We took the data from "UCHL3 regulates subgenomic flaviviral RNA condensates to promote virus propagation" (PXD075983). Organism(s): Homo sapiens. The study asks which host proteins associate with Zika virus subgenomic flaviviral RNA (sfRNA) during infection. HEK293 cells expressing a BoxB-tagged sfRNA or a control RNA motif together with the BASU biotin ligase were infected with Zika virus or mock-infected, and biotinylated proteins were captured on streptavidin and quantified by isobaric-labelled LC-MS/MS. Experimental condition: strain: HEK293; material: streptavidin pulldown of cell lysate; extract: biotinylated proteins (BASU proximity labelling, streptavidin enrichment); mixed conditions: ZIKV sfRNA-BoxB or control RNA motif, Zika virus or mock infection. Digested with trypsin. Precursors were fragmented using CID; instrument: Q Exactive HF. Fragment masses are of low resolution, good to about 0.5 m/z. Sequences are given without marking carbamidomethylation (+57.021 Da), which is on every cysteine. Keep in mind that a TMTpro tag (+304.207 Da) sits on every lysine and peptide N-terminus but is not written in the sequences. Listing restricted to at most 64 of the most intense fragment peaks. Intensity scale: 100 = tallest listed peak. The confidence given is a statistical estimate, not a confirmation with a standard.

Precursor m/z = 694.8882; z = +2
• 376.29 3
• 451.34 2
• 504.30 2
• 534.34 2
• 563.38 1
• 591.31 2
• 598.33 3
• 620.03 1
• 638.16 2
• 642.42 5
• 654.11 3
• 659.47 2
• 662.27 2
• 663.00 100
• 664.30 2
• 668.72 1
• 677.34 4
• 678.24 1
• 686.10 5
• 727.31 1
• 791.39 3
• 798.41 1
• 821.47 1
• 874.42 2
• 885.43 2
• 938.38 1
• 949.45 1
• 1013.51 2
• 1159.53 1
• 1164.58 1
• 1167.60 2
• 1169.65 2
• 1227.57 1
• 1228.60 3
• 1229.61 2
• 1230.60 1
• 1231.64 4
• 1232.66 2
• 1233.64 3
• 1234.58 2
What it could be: {"AQSAEM[Oxidation]K": 0.90}
Modifications: oxidation on M6; Formula: C46[13C]14H103N11[15N]4O19S; Theoretical neutral mass: 1387.7626 Da; Precursor error: -0.6 ppm; Intensity explained: 9%; Bonds covered: 4 of 6; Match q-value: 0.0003; Precursor neutral mass: 1387.762 Da; Residues the ladder does not order: S3-E5
Annotated peaks:
376.29 → b1
451.34 → y1
504.30 → b2
598.33 → y2
686.10 → precursor-18^2
791.39 → b5